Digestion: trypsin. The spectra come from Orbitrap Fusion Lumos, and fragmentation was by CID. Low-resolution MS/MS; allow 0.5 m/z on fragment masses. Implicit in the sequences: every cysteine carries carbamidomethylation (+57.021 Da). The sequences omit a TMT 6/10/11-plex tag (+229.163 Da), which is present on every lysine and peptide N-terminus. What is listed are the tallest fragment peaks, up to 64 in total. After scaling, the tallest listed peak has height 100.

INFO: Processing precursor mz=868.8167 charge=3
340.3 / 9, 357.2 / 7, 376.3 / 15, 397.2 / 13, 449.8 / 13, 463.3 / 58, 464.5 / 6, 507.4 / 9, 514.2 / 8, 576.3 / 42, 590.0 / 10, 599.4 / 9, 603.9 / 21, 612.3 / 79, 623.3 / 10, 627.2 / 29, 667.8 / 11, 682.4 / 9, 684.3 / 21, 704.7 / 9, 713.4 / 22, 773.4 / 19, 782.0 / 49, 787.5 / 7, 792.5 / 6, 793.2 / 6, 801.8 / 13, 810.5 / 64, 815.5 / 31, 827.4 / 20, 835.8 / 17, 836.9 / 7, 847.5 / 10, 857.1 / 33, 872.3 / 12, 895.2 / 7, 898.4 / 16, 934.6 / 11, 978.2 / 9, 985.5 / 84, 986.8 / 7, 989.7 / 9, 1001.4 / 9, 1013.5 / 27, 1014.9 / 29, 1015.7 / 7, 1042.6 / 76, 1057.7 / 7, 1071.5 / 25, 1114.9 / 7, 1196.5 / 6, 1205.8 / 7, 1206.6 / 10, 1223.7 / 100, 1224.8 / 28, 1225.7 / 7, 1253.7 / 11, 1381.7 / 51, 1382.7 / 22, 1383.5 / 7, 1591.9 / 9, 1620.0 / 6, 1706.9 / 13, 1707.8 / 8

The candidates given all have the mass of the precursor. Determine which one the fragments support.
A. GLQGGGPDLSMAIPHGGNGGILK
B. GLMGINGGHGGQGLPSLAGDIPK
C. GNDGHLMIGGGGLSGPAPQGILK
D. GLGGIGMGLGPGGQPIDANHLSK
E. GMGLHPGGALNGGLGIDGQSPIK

Best fit: D
Number of matched b and y ions: 5 for A, 6 for B, 6 for C, 33 for D and 3 for E.

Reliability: 0.99
Fragment ions: 1223.7 [y(9)+] | 985.5 [b(9)+] | 612.3 [y(9)++] | 1042.6 [b(10)+] | 810.5 [y(14)++] | 463.3 [y(2)+] | 1381.7 [b(14)+] | 782.0 [y(13)++] | 576.3 [y(3)+] | 815.5 [b(7)+] | 1014.9 [b(20)++] | 627.2 [b(13)++ or b(5)+] | 1224.8 [y(9)+ 13C] | 1013.5 [y(7)+] | 1071.5 [b(21)++] | 1382.7 [b(14)+ 13C] | 713.4 [y(4)+] | 684.3 [b(6)+] | 827.4 [y(5)+] | 898.4 [y(6)+] | 376.3 [y(1)+] | 1706.9 [b(17)+] | 801.8 [y(14)-NH3++ or y(14)-H2O++] | 449.8 [y(6)++] | 872.3 [b(8)+] | 1253.7 [b(13)+] | 590.0 [b(12)-H2O++] | 1206.6 [y(9)-NH3+] | 704.7 [y(11)++] | 1591.9 [b(16)+] | 682.4 [b(14)-H2O++] | 989.7 [y(18)++] | 507.4 [y(7)++] | 514.2 [b(4)+] | 1707.8 [b(17)+ 13C] | 1114.9 [b(22)++] | 895.2 [y(16)++] | 357.2 [y(4)++] | 1620.0 [y(14)+] | 1196.5 [b(12)+] | 464.5 [y(2)+ 13C]